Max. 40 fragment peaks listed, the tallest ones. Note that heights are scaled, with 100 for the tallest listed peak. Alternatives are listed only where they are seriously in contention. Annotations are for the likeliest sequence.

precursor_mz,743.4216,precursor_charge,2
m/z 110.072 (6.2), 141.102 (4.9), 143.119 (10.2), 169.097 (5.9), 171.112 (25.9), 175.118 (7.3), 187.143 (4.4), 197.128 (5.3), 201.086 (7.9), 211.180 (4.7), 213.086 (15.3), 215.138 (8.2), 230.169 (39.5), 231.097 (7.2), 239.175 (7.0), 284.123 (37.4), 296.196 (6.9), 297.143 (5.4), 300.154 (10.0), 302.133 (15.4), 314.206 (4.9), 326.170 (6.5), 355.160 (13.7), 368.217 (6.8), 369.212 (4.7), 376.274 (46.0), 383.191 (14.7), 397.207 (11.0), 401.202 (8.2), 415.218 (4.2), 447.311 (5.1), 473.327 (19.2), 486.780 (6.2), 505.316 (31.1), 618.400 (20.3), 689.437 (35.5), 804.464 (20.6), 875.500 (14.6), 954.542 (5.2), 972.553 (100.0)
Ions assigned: 972.553 = y7; 376.274 = y1; 230.169 = whole tag; 284.123 = PAD internal; 689.437 = y4; 505.316 = y2; 171.112 = b2; 804.464 = y5; 618.400 = y3; 302.133 = AET internal; 213.086 = ET-18 internal; 383.191 = b4-18; 875.500 = y6; 355.160 = PADA internal; 397.207 = LPAD internal; 143.119 = a2; 300.154 = b3; 401.202 = b4; 215.138 = TL internal; 201.086 = AE internal; 231.097 = ET internal; 486.780 = y7(2+); 169.097 = PA internal; 197.128 = TL-18 internal; 954.542 = y7-18; 141.102 = PA-28 internal; 187.143 = TL-28 internal; 415.218 = AETL internal
Ranking:
  VAETLPADALEK(+229.16) (99%)
Modifications: a TMT 6/10/11-plex tag on K12
Precursor mass error: -0.2 ppm
Intensity explained: 86%
Backbone bonds with an ion: 10 of 11
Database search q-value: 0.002
Protein match: NAD(P)H dehydrogenase (quinone) (CHLRE_10g456000v5, A8I0H0)
Location: 116-127
Stretches of unproven order: V1-A2

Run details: Species: Chlamydomonas reinhardtii. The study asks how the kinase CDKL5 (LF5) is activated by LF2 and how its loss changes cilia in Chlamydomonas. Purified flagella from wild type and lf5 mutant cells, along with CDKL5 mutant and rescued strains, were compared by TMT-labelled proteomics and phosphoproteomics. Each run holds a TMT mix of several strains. The sample: method: TMT 6-plex, Q Exactive Plus. Enzyme: trypsin. Fragmented by HCD.